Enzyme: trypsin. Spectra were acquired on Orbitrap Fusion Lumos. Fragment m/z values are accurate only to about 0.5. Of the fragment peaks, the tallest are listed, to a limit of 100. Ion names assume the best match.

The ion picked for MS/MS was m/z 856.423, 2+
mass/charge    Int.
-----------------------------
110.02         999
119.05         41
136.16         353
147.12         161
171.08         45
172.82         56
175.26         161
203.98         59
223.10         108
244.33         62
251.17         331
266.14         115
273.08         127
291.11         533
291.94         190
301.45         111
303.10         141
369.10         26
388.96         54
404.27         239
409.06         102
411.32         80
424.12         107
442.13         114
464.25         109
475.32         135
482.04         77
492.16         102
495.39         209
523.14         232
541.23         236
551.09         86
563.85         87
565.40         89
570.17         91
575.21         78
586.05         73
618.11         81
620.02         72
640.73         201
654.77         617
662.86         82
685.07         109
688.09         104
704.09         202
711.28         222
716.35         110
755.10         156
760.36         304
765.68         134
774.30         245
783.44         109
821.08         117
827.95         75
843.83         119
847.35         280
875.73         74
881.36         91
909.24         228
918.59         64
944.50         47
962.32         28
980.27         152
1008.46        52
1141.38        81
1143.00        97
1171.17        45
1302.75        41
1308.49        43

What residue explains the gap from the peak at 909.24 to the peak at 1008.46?
The observed gap, 99.22, agrees with the residue mass of valine (V), 99.07.

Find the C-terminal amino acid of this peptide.
Lysine, written K.

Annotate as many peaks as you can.
147.12 [y1 +K] | 203.98 [y2 +G] | 291.11 [y3 +S] | 404.27 [y4 +I] | 541.23 [y5 +H] | 172.82 [b2 +TA] | 492.16 [b4 +YR] | 909.24 [b8] | 1008.46 [b9 +V] | 1308.49 [b11 +YH] | 654.77 [b11^2] | 755.10 [b13^2 +IS] | 783.44 [b14^2 +G] | 273.08 [y3-H2O] | 475.32 [b4-NH3] | 464.25 [a4] | 881.36 [a8] | 704.09 [b6-NH3 or y6] | 847.35 [prec-H2O^2] | 110.02 [immonium H] | 136.16 [immonium Y]

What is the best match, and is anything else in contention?
* TAYRDNTSVYHISGK (confidence 99%)

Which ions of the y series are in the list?
y1, y2, y3, y4 and y5.